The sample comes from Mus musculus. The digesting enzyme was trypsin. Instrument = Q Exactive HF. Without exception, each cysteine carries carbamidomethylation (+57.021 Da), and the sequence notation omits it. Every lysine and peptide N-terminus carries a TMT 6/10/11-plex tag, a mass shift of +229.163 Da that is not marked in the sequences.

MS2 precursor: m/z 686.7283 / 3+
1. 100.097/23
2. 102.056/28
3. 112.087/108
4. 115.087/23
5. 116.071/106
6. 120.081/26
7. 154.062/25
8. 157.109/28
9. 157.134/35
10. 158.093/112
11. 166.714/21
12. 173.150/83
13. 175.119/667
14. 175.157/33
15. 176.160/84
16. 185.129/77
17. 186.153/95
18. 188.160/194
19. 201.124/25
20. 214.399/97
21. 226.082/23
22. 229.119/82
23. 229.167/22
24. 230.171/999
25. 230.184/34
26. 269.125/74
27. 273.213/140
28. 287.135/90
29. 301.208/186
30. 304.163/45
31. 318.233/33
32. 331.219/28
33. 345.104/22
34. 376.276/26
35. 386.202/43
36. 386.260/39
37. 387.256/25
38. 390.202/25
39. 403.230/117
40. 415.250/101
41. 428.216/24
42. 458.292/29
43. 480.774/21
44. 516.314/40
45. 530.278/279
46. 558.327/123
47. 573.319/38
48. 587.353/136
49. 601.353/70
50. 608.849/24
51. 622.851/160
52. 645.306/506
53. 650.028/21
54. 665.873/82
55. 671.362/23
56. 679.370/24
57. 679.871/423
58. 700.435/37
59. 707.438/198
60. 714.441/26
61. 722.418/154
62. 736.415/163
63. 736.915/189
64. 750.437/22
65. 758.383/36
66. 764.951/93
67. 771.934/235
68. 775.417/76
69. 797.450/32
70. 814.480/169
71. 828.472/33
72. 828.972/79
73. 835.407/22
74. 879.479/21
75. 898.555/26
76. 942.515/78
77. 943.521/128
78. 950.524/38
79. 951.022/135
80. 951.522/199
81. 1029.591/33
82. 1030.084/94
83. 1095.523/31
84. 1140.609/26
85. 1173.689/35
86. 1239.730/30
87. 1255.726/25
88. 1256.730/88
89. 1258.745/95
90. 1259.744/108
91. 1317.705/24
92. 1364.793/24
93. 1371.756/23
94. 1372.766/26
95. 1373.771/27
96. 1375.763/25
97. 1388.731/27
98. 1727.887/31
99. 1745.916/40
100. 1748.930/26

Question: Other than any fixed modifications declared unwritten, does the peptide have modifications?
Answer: No, none to report.

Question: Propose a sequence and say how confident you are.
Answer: ANDDLKENIAIVER - near certain

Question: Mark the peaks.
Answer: 102.056: imm(E), 112.087: imm(R-17), 157.109: y1-18, 157.134: internal IA-28, 158.093: y1-17, 175.119: y1, 185.129: internal IA, 201.124: internal DL-28, 229.119: internal DL, 230.171: tag ion, 273.213: a1, 287.135: y2-17, 301.208: b1, 304.163: y2, 345.104: internal NDD, 386.202: y3-17, 387.256: a2, 403.230: y3, 415.250: b2, 428.216: internal ENIA, 516.314: y4, 530.278: b3, 558.327: b6^2, 587.353: y5, 601.353: internal KEN, 622.851: b7^2, 645.306: b4, 671.362: b8-17^2, 679.871: b8^2, 700.435: y6, 707.438: y10^2, 736.415: b9^2, 736.915: b9^2 iso1, 758.383: b5, 764.951: y11^2, 771.934: b10^2, 797.450: y7-17, 814.480: y7, 828.472: b11^2, 879.479: y13^2, 943.521: y8, 1029.591: precursor^2

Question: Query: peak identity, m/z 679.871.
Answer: Ion b8^2 is the peak at m/z 679.871: the first 8 residues (ANDDLKEN), charge 2+.

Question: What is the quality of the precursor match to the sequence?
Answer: The expected m/z is 686.7247, making the error +5.2 ppm.

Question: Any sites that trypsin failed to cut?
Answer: n = 1; after K6.

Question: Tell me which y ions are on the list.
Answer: y1, y2, y3, y4, y5, y6, y7, y8, y10, y11 and y13.